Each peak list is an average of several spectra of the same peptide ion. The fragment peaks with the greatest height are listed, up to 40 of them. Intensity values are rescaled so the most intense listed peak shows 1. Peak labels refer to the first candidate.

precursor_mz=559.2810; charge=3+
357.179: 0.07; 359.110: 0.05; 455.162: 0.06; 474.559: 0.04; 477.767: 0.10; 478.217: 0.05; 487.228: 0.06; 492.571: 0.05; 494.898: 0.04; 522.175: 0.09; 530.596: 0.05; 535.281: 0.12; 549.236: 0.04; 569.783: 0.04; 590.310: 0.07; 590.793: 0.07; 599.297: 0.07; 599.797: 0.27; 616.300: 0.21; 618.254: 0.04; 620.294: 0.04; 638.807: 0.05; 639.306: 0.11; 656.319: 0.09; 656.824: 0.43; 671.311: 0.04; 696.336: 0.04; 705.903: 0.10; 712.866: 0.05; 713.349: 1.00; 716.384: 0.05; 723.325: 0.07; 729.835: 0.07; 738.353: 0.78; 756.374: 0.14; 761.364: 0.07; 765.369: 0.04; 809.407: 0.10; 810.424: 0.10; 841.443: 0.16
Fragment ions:
357.179  y7++
359.110  internal NED
477.767  y9++
492.571  y13+++
522.175  internal YNED
535.281  y10++
590.793  y11-H2O++
599.797  y11++
616.300  y6
656.824  y12++
713.349  y7
729.835  y13-NH3++
738.353  y13++
841.443  y8
First choice: SLYNEDLKPGPGTER [99%]
Molecular formula: C72H114N20O26
Monoisotopic mass: 1674.8213 Da
Intensity explained: 68%

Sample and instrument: Source organism: Zea mays. Fragment ions were generated by CID.